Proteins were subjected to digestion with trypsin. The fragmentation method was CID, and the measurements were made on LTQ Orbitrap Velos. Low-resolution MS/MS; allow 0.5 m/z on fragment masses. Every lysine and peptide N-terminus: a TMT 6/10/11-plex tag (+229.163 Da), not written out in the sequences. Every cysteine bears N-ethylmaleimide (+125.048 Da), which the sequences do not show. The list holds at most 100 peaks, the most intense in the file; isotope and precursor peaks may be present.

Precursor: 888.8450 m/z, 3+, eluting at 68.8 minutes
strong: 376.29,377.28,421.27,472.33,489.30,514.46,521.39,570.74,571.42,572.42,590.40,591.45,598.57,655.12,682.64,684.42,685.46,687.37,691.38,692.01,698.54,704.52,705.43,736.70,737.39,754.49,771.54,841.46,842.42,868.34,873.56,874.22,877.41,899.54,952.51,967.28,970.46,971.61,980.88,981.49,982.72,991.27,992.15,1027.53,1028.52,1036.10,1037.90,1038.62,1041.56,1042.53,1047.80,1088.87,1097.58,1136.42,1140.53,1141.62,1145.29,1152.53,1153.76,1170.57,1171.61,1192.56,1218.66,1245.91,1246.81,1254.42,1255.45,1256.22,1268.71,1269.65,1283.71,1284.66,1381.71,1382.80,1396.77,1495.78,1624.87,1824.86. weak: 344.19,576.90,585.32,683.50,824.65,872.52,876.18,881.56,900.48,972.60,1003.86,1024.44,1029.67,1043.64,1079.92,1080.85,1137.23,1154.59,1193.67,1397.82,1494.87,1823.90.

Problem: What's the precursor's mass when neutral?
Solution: Multiplying (m/z − 1.00728) by 3 gives a neutral mass of 2663.513 Da.

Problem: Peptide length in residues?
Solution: It contains 19 residues.

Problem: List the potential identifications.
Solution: NQVLSQQLQLLEAEHNTLK - 0.99

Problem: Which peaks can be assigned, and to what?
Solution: {"376.29": "y(1)", "489.30": "y(2)", "590.40": "y(3)", "704.52": "y(4)", "841.46": "y(5)", "421.27": "y(5)^2", "970.46": "y(6)", "1041.56": "y(7)", "521.39": "y(7)^2", "1170.57": "y(8)", "1283.71": "y(9)", "1396.77": "y(10)", "991.27": "y(15)^2", "1047.80": "y(16)^2", "1097.58": "y(17)^2", "344.19": "b(1)", "571.42": "b(3)", "684.42": "b(4)", "771.54": "b(5)", "899.54": "b(6)", "1027.53": "b(7)", "1140.53": "b(8)", "1268.71": "b(9)", "1381.71": "b(10)", "691.38": "b(10)^2", "1494.87": "b(11)", "1823.90": "b(14)", "981.49": "b(15)^2", "1088.87": "b(17)^2", "1145.29": "b(18)^2", "687.37": "y(4)-NH3", "952.51": "y(6)-H2O", "881.56": "b(6)-H2O", "472.33": "b(2) or y(2)-NH3", "591.45": "y(3)+i", "685.46": "b(4)+i", "705.43": "y(4)+i", "842.42": "y(5)+i", "971.61": "y(6)+i", "1028.52": "b(7)+i", "1042.53": "y(7)+i", "1141.62": "b(8)+i", "1171.61": "y(8)+i", "1269.65": "b(9)+i", "1397.82": "y(10)+i"}

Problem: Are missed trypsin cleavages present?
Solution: Count: 0.

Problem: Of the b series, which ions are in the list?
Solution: b1, b3, b4, b5, b6, b7, b8, b9, b10, b11, b14, b15, b17 and b18.

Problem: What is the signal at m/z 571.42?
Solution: The peak at m/z 571.42 is b(3): the first 3 residues (NQV), charge 1+.